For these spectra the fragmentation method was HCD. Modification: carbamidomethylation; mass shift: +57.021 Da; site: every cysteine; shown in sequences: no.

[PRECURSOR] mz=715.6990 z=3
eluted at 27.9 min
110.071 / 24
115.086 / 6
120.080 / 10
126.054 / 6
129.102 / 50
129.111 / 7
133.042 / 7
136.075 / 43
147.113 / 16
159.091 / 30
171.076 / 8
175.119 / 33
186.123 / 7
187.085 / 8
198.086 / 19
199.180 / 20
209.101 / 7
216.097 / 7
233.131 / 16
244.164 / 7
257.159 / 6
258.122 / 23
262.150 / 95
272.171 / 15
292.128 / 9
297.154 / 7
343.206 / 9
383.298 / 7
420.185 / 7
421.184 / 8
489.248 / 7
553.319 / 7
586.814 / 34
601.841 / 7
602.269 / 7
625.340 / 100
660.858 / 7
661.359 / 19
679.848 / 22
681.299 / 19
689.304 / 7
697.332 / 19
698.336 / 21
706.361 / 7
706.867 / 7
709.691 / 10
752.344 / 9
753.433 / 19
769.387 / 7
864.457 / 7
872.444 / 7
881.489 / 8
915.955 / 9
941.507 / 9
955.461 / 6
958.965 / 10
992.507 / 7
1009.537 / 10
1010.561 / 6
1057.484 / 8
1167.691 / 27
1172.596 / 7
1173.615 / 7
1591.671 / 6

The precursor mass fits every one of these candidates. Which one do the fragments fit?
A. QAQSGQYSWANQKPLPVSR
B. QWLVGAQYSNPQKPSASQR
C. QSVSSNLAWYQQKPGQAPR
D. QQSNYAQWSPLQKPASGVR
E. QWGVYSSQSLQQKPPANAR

The peptide is QSVSSNLAWYQQKPGQAPR (C).

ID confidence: 0.99
Annotation: 625.34 = y6; 136.08 = Imm-Y; 586.81 = y10++; 175.12 = y1; 159.09 = Imm-W; 258.12 = internal-AW; 679.85 = y11++; 698.34 = b7-H2O; 198.09 = b2-H2O; 753.43 = y7; 272.17 = y2; 709.69 = p-H2O+++; 1009.54 = y9; 292.13 = internal-YQ; 343.21 = y3; 915.96 = y16++; 421.18 = internal-AWY; 881.49 = y8; 864.46 = y8-NH3; 706.87 = y12-NH3++; 992.51 = y9-NH3; 216.10 = b2; 297.15 = b3-H2O; 420.19 = internal-YQQ; 872.44 = y15++; 769.39 = b8-H2O; 1172.60 = y10; 257.16 = internal-QK; 955.46 = b9-H2O